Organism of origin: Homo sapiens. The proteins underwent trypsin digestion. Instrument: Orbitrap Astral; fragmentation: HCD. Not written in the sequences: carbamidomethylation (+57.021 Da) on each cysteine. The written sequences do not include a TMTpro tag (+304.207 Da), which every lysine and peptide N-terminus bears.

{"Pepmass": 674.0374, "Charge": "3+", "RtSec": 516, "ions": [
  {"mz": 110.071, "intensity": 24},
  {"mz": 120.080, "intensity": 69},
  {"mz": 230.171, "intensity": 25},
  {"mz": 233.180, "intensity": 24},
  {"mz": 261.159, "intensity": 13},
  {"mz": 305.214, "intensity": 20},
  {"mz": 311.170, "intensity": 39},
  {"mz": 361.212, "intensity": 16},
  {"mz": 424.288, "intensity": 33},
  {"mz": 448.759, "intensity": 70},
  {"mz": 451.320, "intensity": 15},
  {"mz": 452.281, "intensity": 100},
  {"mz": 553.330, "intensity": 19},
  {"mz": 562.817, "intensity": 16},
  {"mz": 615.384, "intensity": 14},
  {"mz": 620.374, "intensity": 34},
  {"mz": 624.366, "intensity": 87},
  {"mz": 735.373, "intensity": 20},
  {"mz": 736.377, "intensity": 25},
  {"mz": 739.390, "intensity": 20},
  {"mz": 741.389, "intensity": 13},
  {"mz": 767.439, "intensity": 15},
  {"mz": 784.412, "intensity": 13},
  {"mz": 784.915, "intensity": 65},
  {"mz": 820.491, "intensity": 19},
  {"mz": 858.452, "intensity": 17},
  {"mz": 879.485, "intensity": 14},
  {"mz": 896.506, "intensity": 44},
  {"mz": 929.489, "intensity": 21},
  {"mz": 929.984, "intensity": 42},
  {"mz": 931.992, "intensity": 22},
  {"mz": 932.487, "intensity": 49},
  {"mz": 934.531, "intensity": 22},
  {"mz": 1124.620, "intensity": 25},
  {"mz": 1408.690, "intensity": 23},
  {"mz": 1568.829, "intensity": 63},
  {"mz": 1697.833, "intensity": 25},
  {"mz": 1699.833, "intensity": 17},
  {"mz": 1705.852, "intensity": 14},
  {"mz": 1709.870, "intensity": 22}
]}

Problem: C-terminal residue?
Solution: Aspartate (D)

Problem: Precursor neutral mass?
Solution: The neutral mass is 2019.090 Da, from (m/z − 1.00728) × 3.

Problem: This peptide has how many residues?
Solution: 12 residues in total.

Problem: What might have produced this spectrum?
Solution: FPAFELDSSKRD, probability 0.99

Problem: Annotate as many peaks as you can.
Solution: 896.506 [y5], 448.759 [y5^2], 1124.620 [y7], 562.817 [y7^2], 736.377 [y10^2], 1568.829 [y11], 784.915 [y11^2], 452.281 [b1], 620.374 [b3], 767.439 [b4], 879.485 [y5-NH3], 424.288 [a1], 120.080 [F immonium], 305.214 [whole tag]